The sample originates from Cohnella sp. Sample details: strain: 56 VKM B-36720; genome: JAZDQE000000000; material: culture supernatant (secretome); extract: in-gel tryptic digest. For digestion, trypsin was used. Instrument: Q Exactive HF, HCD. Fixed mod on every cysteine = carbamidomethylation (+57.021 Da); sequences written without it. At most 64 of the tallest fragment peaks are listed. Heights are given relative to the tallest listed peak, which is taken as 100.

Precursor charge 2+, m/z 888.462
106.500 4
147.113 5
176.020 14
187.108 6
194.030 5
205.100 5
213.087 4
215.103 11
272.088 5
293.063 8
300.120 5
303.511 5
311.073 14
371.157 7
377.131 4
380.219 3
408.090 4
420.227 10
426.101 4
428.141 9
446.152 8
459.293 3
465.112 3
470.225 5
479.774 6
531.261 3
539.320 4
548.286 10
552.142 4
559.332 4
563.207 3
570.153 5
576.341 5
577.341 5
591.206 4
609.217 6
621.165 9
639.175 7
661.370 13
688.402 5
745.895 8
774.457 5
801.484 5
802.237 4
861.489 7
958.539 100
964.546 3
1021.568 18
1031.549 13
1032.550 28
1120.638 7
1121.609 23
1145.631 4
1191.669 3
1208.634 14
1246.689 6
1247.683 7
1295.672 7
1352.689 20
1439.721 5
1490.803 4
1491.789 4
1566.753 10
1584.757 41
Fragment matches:
y1 +K	147.113
y4 +LQA	459.293
y6 +TQ	688.402
y7 +L	801.484
y8 +Y	964.546
y9 +G	1021.568
y10 +V	1120.638
y11 +A	1191.669
y14^2 +PDS	745.895
b2 +DV	215.103
a2	187.108
Leading candidate: DVAPDSAVGYLTQLQAK
Estimated confidence: fairly confident
Next best: none close
PTMs: none | Molecular formula: C78H126N20O27 | Matched intensity: 13% | Order not fixed by the main ion series: D1-V2, P4-S6, T12-Q13, L14-A16